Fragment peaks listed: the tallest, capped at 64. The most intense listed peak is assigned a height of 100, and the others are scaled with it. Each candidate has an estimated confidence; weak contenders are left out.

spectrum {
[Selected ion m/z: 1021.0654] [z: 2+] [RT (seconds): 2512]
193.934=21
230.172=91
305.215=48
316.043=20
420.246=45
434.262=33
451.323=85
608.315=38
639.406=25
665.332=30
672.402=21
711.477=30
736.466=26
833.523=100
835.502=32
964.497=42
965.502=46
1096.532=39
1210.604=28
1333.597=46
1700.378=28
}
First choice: [TMTpro]-ESSLQDMLPPSTK[TMTpro]
Posterior probability: 0.99
Modifications: a TMTpro tag on the N-terminus and a TMTpro tag on K13
Elemental formula: C76[13C]14H151N17[15N]4O29S
Calculated monoisotopic mass: 2040.1058 Da
Error: +5.1 ppm
Explained intensity: 51%
Cleavages seen: 7 of 12
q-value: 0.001
Annotated peaks: 451.323 = y1 | 639.406 = y3 | 736.466 = y4 | 833.523 = y5 | 434.262 = b1 | 608.315 = b3 | 964.497 = b6 | 305.215 = whole tag | 965.502 = b6 13C

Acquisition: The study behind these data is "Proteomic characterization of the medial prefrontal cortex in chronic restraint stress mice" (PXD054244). Origin (species): Mus musculus. Sample conditions: material: medial prefrontal cortex. Protease used: trypsin. Mass spectrometer used: Orbitrap Fusion Lumos.